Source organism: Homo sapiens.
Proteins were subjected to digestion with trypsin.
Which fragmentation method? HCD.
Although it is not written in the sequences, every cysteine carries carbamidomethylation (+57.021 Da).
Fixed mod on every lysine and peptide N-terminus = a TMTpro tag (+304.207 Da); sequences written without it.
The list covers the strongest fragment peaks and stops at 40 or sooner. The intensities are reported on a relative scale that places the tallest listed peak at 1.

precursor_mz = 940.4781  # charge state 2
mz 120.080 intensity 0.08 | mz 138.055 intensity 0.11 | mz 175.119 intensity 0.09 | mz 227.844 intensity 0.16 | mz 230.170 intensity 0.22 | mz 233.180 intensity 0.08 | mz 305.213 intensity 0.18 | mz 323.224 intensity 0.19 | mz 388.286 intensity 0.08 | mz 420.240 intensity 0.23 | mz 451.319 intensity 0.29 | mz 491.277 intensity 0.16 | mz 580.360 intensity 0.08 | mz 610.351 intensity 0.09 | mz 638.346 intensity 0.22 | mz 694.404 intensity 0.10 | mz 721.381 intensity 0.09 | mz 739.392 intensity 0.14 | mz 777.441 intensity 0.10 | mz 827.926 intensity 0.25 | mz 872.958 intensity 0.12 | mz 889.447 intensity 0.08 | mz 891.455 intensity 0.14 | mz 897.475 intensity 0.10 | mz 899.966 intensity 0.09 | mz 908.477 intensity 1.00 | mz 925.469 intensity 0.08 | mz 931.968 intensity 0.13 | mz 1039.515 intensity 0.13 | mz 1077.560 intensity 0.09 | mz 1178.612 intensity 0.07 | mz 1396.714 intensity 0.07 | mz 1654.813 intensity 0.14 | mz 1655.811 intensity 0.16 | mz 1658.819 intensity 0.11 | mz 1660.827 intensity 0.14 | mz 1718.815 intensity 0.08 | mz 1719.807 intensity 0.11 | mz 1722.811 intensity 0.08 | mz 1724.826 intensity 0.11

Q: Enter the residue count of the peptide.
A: It has 10 residues.

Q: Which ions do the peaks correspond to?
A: y1 451.319; y2 580.360; y3 694.404; b1 420.240; b2 491.277; b3 638.346; b4 739.392; b5 925.469; b6 1039.515; y4-64 777.441; y6-64 1077.560; y7-64 1178.612; y9-64 1396.714; b4-18 721.381; a3 610.351; a5 897.475; parent-64(2+) 908.477; parent-17(2+) 931.968; Imm-F 120.080; cleaved tag 305.213

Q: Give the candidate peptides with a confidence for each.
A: DAFTWNM[+15.9949]NEK
Confidence: 99%

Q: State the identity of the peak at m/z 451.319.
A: mz=451.319; ion=y1; description=the last residue (K), charge 1+

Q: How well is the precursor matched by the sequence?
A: The m/z should be 940.4788 in theory, so the error is -0.8 ppm.